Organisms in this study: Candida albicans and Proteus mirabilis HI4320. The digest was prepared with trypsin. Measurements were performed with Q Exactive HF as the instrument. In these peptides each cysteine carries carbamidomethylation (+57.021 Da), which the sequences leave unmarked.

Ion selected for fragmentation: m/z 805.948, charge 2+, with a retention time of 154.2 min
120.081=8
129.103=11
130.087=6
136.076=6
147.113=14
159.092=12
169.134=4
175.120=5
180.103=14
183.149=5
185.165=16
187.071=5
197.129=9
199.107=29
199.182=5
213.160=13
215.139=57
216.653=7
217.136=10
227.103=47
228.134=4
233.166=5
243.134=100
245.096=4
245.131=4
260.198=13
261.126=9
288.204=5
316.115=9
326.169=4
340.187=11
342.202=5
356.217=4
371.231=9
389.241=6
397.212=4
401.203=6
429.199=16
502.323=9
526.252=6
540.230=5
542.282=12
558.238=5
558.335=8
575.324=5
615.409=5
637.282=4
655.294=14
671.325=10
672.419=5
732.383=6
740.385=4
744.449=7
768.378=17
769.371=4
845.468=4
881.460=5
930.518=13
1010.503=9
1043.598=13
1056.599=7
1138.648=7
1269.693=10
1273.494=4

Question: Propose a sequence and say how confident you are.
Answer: IEVPEIGEEIIEIK
Match probability: 0.99

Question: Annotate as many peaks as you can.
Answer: 147.113 (y1), 260.198 (y2), 389.241 (y3), 502.323 (y4), 615.409 (y5), 744.449 (y6), 930.518 (y8), 1043.598 (y9), 1269.693 (y11), 243.134 (b2), 342.202 (b3), 129.103 (y1-H2O), 130.087 (y1-NH3), 371.231 (y3-H2O), 215.139 (a2), 316.115 (internal GEE), 326.169 (internal EVP), 340.187 (internal PEI), 356.217 (internal EII), 429.199 (internal EIGE), 526.252 (internal PEIGE), 655.294 (internal PEIGEE)

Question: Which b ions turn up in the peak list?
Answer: b2 and b3.